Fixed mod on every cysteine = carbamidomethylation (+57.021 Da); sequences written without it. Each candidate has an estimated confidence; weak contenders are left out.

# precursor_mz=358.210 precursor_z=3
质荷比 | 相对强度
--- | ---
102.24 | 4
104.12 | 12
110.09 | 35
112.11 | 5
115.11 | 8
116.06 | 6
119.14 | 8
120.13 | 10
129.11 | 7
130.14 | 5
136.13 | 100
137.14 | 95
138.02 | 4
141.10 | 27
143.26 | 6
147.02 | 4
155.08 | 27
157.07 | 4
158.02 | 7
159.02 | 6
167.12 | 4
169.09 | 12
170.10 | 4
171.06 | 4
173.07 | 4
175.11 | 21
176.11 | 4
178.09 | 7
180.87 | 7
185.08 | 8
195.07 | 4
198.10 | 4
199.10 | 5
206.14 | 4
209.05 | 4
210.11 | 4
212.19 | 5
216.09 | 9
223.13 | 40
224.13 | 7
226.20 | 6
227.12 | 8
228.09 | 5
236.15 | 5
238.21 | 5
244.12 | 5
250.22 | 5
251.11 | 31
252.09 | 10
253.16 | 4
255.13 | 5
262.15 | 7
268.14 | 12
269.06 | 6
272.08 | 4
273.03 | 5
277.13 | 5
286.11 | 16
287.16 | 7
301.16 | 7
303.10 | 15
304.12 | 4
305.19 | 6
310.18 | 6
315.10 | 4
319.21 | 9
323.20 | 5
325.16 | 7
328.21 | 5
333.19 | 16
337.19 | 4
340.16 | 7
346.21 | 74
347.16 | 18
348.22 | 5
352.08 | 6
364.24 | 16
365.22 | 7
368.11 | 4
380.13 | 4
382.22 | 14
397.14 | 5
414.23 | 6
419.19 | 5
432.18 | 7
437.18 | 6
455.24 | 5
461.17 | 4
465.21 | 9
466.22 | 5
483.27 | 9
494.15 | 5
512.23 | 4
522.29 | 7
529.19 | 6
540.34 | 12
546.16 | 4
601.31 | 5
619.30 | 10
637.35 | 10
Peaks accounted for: y1 at 155.08 | y3 at 325.16 | y4 at 382.22 | y5 at 483.27 | y6 at 540.34 | y7 at 637.35 | y7++ at 319.21 | b7++ at 346.21 | y4-H2O at 364.24 | y5-H2O at 465.21 | y7-H2O at 619.30 | b2-NH3 or y2-NH3 at 251.11 | y2 or b2 at 268.14 | imm. M at 104.12
Peptide: MK[Label:13C(6)15N(2)]PAPGTGGLK[Label:13C(6)15N(2)] - very strong
Formula: C34[13C]12H81N9[15N]4O13S
Protein: Leukocyte receptor cluster member 8 (LENG8, Q96PV6)
Protein's organism: Homo sapiens
Neutral mass: 1071.608 Da
Order taken from the database: M1-A4, G9-L10

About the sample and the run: The sample is from Homo sapiens. Spectrometer: Orbitrap Fusion. The fragment scans are low resolution (about ±0.5 m/z).